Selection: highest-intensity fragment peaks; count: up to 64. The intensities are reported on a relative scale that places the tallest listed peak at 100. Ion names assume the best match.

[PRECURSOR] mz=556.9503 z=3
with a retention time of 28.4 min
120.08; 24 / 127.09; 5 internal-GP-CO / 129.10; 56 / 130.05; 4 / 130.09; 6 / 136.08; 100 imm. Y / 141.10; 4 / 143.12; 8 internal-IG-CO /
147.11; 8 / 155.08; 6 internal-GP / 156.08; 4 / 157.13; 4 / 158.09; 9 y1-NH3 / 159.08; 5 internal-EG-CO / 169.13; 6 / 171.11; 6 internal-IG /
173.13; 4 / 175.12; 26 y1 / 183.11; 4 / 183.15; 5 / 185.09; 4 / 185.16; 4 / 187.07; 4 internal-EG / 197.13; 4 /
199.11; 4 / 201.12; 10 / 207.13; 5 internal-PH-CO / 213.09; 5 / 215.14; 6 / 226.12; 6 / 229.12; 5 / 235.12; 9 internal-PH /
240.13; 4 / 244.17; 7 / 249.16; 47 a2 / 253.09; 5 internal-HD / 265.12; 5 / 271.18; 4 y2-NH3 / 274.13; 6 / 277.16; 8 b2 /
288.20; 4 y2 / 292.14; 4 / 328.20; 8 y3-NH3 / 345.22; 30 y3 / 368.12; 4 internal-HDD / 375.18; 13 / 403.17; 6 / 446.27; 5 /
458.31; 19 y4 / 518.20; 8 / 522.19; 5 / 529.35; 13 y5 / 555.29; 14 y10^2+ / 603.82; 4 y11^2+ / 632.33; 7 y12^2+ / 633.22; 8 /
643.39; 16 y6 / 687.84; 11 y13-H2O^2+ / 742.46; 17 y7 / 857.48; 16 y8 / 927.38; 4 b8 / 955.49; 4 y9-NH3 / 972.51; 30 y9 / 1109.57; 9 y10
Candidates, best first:
1. LYEGPHDDVNAIGIR (prob. 99%)
Modifications: none | Calculated mass: 1667.8267 Da | Precursor mass error: +1.4 ppm | Share of listed intensity explained: 65% | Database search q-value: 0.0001 | Protein: Elongation factor 2 (AA0117_g10212, A0A177DKK1) | Residues whose order the peaks leave open: L1-Y2

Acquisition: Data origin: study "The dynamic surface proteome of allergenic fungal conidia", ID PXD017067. Proteolysis was carried out with trypsin. Spectra were acquired on Q Exactive.